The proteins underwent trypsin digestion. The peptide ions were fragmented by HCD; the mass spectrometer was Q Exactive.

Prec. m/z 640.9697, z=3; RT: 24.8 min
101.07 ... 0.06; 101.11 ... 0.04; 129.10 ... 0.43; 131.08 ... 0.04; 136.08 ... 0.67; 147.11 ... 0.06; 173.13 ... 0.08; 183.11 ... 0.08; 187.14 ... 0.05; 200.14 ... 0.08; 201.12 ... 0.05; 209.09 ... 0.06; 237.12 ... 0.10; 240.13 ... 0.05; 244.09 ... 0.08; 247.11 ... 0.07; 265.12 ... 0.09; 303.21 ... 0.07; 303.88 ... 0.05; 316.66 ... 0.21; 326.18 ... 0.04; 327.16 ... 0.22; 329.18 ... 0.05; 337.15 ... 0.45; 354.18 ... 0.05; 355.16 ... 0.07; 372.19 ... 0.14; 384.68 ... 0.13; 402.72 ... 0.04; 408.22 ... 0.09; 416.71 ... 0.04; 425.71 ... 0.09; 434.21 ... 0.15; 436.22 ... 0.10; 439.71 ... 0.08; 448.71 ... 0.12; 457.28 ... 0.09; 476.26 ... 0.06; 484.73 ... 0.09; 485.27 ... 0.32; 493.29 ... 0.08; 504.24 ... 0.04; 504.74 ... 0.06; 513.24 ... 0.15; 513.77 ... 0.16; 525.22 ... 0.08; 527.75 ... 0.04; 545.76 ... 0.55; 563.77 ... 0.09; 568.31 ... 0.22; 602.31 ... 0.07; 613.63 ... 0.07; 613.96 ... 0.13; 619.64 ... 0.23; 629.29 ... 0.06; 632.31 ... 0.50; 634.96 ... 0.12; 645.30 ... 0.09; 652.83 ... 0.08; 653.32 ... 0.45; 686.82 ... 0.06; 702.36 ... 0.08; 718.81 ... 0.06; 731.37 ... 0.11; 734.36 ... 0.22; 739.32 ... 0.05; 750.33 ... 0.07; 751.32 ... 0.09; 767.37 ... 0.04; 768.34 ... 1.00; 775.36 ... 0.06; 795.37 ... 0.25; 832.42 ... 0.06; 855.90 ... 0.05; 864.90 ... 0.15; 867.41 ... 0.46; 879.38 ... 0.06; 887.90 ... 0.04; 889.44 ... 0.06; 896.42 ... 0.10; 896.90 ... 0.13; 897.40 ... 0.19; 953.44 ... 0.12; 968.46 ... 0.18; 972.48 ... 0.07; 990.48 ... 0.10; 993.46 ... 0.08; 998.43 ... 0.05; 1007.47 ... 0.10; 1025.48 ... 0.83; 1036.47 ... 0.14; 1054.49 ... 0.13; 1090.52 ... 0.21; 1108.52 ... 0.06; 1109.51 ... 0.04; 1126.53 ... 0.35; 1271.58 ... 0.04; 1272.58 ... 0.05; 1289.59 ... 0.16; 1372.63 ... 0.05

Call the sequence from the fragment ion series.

Precursor: m/z 640.9697; charge: 3+; neutral mass: 1919.887 Da.

y series | from C-terminus | start H2O + H+ (19.018):
y1 147.11: +128.09 = K
y2 303.21: +156.10 = R
y3 493.29: +190.08 = W(+3.99)
y4 653.32: +160.03 = C(+57.02)
y5 768.34: +115.02 = D
y6 867.41: +99.07 = V
y7 968.46: +101.05 = T
y8 1025.48: +57.02 = G
y9 1126.53: +101.05 = T
y10 1289.59: +163.06 = Y
The gap from the last y ion to the whole peptide (MH+) is 631.30, which corresponds to a gap of unknown composition

The b series is read from the N-terminus and starts from a proton (1.007):
b? 372.19: +371.18 = a gap of unknown composition
b? 485.27: +113.08 = L/I
b? 632.31: +147.04 = M(+15.99)
b? 795.37: +163.06 = Y
b? 896.42: +101.05 = T
b? 953.44: +57.02 = G
b? 1054.49: +101.05 = T

Reading, N- to C-terminus: [gap 371.18]LM(ox)YTGTVDC(cam)W(kyn)RK (unresolved stretches are given as masses). L = Leu or Ile.

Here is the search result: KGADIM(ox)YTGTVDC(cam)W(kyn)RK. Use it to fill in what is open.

KGAD accounts for the 371.18 gap (calc. 371.180).
Calculated mass 1919.887 Da; observed 1919.887 Da.

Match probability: 90%
Annotated peaks: {"101.11": "a1", "129.10": "y1-H2O", "136.08": "Y immonium", "147.11": "y1", "173.13": "TV-CO internal", "183.11": "TV-H2O internal", "201.12": "TV internal", "237.12": "YT-CO internal", "240.13": "b3-NH3", "244.09": "GAD internal", "247.11": "YT-H2O internal", "265.12": "YT internal", "303.21": "y2", "316.66": "b6++", "327.16": "y4++", "354.18": "b4-H2O", "355.16": "b4-NH3", "372.19": "b4", "384.68": "y5++", "434.21": "y6++", "439.71": "b8-H2O++", "448.71": "b8++", "457.28": "a5", "476.26": "y3-NH3", "484.73": "y7++", "485.27": "b5", "493.29": "y3", "504.24": "y8-H2O++", "513.24": "y8++", "527.75": "b10++", "563.77": "y9++", "568.31": "b6-CH4SO", "619.64": "precursor-CH4SO+++", "632.31": "b6", "634.96": "precursor-H2O+++", "645.30": "y10++", "653.32": "y4", "686.82": "y11-CH4SO++", "718.81": "y11++", "731.37": "b7-CH4SO", "750.33": "y5-H2O", "751.32": "y5-NH3", "767.37": "a7", "768.34": "y5", "775.36": "y12++", "795.37": "b7", "832.42": "b8-CH4SO", "864.90": "y15-CH4SO++", "867.41": "y6", "879.38": "b8-NH3", "887.90": "b15++", "889.44": "b9-CH4SO", "896.42": "b8", "896.90": "y15++", "897.40": "y15++ isotope", "953.44": "b9", "968.46": "y7", "990.48": "b10-CH4SO", "1007.47": "y8-H2O", "1025.48": "y8", "1036.47": "b10-H2O", "1054.49": "b10", "1108.52": "y9-H2O", "1109.51": "y9-NH3", "1126.53": "y9", "1271.58": "y10-H2O", "1272.58": "y10-NH3", "1289.59": "y10", "1372.63": "y11-CH4SO"}